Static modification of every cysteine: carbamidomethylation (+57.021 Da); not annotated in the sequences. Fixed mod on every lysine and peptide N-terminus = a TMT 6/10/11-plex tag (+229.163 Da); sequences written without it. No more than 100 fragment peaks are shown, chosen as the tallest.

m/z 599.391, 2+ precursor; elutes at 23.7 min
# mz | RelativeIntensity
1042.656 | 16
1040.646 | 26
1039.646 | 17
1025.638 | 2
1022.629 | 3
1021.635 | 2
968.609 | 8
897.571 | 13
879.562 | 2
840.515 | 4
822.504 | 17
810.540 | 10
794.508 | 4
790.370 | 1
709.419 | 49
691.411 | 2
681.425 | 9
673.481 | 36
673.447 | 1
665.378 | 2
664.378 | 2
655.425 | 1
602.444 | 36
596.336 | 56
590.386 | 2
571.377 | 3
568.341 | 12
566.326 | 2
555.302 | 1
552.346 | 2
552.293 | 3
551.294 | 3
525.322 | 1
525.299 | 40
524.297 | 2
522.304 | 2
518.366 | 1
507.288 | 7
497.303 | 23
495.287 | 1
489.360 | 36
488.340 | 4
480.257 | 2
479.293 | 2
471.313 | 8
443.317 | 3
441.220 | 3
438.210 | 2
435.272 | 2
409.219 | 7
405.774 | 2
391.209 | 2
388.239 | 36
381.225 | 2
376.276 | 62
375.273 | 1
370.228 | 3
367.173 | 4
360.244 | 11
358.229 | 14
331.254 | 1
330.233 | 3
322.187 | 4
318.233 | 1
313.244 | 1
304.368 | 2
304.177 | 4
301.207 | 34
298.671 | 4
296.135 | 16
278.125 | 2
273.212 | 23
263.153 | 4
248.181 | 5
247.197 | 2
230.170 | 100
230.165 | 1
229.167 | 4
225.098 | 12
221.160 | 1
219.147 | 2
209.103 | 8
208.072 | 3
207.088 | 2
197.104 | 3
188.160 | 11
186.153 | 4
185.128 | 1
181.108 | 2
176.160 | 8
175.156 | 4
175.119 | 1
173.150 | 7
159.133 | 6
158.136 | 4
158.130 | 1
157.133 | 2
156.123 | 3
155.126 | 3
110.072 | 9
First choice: ASHALIK - almost certain, 99%
Formula: C49[13C]8H98N12[15N]2O13
Calculated mass: 1196.7647 Da
Protein: Unconventional myosin-Ib (MYO1B, O43795)
Residues whose order the peaks leave open: none
Fragment annotation: 230.170 (tag ion); 376.276 (y1); 596.336 (b4); 709.419 (b5); 525.299 (b3); 602.444 (y3); 489.360 (y2); 388.239 (b2); 673.481 (y4); 301.207 (b1); 497.303 (a3); 273.212 (a1); 822.504 (b6); 296.135 (internal SHA); 897.571 (y6); 225.098 (internal SH); 568.341 (a4); 360.244 (a2); 810.540 (y5); 110.072 (imm H); 681.425 (a5); 209.103 (internal HA); 409.219 (internal SHAL); 507.288 (b3-H2O); 794.508 (a6); 298.671 (b4++); 322.187 (internal HAL); 370.228 (b2-H2O); 197.104 (internal SH-CO); 590.386 (prec-H2O++); 405.774 (y5++); 278.125 (internal SHA-H2O); 157.133 (internal AL-CO); 691.411 (b5-H2O); 879.562 (y6-H2O); 181.108 (internal HA-CO); 435.272 (internal HALI); 207.088 (internal SH-H2O); 185.128 (internal AL)

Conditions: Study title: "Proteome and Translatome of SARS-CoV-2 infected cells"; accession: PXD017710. Species of origin: Homo sapiens. The sample: run type: fraction series; material: cells; fraction: 6. The digestion used trypsin. Tandem mass spectra were obtained on Q Exactive HF by means of HCD fragmentation.